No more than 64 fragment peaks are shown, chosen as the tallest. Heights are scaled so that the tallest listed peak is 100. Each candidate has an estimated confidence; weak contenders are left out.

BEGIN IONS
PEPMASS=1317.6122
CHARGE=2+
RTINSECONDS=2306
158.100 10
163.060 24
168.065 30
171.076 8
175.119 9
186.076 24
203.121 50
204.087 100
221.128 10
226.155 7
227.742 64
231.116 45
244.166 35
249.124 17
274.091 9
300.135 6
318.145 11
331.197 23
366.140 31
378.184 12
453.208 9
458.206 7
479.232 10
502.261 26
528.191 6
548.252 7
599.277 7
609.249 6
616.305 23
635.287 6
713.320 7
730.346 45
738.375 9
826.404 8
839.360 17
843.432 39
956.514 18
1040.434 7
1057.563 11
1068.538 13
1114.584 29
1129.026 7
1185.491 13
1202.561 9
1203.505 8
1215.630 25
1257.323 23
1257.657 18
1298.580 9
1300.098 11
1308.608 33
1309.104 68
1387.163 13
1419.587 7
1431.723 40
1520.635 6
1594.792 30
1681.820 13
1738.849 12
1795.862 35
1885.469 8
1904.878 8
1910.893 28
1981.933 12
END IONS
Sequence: FTVQM[Oxidation]TDGGTREIGSALTRMC[Carbamidomethyl]MR 90%
Formula: C106H180N34O36S4
Precursor error: -3.2 ppm
Explained intensity: 23%
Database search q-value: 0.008
Measured neutral mass: 2633.210 Da
Annotation: y1+ = 175.119 | a2+ = 221.128 | b2-H2O+ = 231.116 | b2+ = 249.124 | b7+ = 839.360 | precursor-H2O++ = 1308.608 | precursor-NH3++ = 1309.104 | y14+ = 1681.820 | y15+ = 1738.849 | y16+ = 1795.862 | y17+ = 1910.893

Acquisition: The protein sample was treated with trypsin for digestion. Peptide fragmentation: HCD.